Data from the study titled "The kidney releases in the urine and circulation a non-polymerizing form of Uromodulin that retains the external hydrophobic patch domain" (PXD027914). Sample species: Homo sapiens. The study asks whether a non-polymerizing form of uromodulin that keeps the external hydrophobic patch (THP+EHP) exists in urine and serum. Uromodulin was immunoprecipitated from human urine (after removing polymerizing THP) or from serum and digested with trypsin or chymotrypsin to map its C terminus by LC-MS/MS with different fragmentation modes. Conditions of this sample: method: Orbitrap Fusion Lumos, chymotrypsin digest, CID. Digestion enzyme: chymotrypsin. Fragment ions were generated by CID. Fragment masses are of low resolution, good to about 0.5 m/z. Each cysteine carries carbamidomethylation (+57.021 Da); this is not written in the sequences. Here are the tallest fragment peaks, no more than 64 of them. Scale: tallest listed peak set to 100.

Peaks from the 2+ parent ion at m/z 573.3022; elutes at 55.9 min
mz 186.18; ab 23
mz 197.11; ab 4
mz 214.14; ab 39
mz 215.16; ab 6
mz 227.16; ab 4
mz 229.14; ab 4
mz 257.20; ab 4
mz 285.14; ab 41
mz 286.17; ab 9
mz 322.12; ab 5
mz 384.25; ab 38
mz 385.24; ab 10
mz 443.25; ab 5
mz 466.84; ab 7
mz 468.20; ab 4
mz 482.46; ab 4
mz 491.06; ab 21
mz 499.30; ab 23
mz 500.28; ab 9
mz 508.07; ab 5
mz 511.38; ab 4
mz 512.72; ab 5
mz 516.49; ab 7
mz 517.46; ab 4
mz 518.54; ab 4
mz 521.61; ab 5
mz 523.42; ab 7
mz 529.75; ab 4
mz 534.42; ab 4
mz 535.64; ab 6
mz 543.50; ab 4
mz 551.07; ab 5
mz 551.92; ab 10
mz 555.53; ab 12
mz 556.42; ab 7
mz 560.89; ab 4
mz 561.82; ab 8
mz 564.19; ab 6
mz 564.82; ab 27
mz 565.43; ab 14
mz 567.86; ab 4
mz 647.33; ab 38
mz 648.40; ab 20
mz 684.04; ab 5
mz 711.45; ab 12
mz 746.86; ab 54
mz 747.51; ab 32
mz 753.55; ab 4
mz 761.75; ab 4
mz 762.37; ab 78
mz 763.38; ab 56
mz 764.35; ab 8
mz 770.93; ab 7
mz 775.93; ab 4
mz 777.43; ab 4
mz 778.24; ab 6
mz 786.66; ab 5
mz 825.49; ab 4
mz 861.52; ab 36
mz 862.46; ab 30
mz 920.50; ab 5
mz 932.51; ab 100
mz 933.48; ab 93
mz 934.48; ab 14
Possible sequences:
  NVAVDPVERF (prob. 99%)
Molecular formula: C51H80N14O16
Monoisotopic mass: 1144.5877 Da
Precursor error: +1.9 ppm
Matched intensity: 48%
Cleavages seen: 6 of 9
Measured neutral mass: 1144.590 Da
Order not shown by the fragments: N1-V2, P6-E8
Labelled peaks:
932.51 → y8
762.37 → y6
285.14 → b3
214.14 → b2
384.25 → b4
647.33 → y5
861.52 → y7
186.18 → a2
499.30 → b5
491.06 → b9++
648.40 → y5 13C
385.24 → b4 13C
500.28 → b5 13C
466.84 → y8++
322.12 → y2
257.20 → a3
197.11 → b2-NH3